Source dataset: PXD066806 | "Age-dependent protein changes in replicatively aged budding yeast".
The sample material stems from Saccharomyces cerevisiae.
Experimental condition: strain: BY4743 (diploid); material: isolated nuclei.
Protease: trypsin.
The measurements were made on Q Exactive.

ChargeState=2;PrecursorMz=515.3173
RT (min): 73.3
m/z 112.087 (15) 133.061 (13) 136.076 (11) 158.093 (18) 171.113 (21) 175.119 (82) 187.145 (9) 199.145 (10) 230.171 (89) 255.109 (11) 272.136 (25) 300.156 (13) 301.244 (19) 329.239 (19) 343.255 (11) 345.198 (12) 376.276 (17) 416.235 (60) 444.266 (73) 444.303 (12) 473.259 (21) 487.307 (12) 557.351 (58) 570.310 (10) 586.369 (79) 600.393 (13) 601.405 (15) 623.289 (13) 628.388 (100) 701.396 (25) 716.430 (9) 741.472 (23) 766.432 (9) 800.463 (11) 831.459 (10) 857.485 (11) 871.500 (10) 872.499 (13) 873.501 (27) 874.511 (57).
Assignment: (tmt)-VDLALNR 99%
PTMs: a TMT 6/10/11-plex tag on the N-terminus | Mass error: +1.9 ppm | Backbone bonds with an ion: 6 of 6 | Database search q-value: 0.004 | Source protein: DNA-directed RNA polymerase I subunit RPA135 (RPA135, P22138) | Taxon: Saccharomyces cerevisiae | Observed mass: 1028.620 Da
Peak labels: imm(R-NH3) = 112.087; y1-NH3 = 158.093; y1 = 175.119; tag ion = 230.171; y2-NH3 = 272.136; int. DLA = 300.156; a1 = 301.244; b1 = 329.239; b2 = 444.266; b3 = 557.351; y5 = 586.369; a4 = 600.393; b4 = 628.388; y6 = 701.396; b5 = 741.472